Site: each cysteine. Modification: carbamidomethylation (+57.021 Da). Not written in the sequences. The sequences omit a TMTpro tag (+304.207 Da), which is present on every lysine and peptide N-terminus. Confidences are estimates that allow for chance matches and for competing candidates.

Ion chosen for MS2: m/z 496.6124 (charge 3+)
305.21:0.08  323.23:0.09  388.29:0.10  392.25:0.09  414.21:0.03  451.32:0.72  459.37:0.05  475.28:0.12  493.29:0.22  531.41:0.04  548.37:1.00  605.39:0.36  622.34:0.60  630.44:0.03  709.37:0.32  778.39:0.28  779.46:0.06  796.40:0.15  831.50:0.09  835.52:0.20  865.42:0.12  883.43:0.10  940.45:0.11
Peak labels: y1 +K (451.32); y2 +P (548.37); y3 +G (605.39); y5 +SS (779.46); b1 +S (392.25); b2 +T (493.29); b3 +E (622.34); b4 +S (709.37); b5 +S (796.40); b6 +S (883.43); b7 +G (940.45); b2-H2O (475.28); b5-H2O (778.39); b6-H2O (865.42); tag ion (305.21)
Match: STESSSGPK
Estimated confidence: 0.99
Chemical formula: C50[13C]14H108N12[15N]4O23; Monoisotopic mass: 1486.8124 Da; Matched intensity: 87%; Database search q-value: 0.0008; From protein: Ataxin-2 (ATXN2, Q99700); Residues: 312-320; Measured neutral mass: 1486.815 Da

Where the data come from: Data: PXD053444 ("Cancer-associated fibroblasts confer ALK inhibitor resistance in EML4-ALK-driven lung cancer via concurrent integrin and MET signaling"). Sampled organism(s): Homo sapiens. Conditions of this sample: run type: fraction series; extract: whole proteome (no phospho-enrichment); tmt channels: vehicle (DMSO) or ALK inhibitor (AL1), monoculture or coculture with fibroblasts, 4 replicates each; fraction: 11. The protein sample was treated with trypsin for digestion. These spectra were measured on Q Exactive.